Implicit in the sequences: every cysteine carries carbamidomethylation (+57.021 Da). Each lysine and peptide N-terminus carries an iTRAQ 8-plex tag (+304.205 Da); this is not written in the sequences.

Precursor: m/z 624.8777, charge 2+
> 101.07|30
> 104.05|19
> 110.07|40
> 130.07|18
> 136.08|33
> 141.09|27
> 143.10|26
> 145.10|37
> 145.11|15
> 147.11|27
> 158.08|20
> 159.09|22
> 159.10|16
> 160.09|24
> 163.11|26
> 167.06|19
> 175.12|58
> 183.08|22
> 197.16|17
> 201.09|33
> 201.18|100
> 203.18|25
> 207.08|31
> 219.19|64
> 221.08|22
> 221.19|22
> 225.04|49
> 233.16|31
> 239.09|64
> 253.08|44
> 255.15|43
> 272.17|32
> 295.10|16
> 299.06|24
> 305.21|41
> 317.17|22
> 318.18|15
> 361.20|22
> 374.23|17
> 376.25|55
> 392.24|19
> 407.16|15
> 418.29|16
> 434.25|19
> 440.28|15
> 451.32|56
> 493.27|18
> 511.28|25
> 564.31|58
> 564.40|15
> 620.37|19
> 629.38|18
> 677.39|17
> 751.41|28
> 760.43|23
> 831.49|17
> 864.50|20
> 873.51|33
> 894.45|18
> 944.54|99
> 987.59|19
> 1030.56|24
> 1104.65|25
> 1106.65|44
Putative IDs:
- ALMMILPR - confident, 99%
Modified residues: only the fixed ones | Elemental formula: C49[13C]7H101N14[15N]O12S2 | Calculated monoisotopic mass: 1247.7401 Da | Mass error: +0.6 ppm | Bond coverage: 7 of 7
Peak identities: 104.05: imm. M | 175.12: y1 | 255.15: y2-NH3 | 272.17: y2 | 305.21: tag ion | 376.25: b1 | 620.37: b3 | 629.38: y5 | 751.41: b4 | 760.43: y6 | 864.50: b5 | 873.51: y7

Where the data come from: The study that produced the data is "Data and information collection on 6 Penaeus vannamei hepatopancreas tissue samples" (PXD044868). Origin (species): Penaeus vannamei. Recorded for this sample: material: hepatopancreas; treatment: white spot syndrome virus infection; time: 12 h post infection. Peptides were generated by digestion with trypsin. The data come from Q Exactive HF.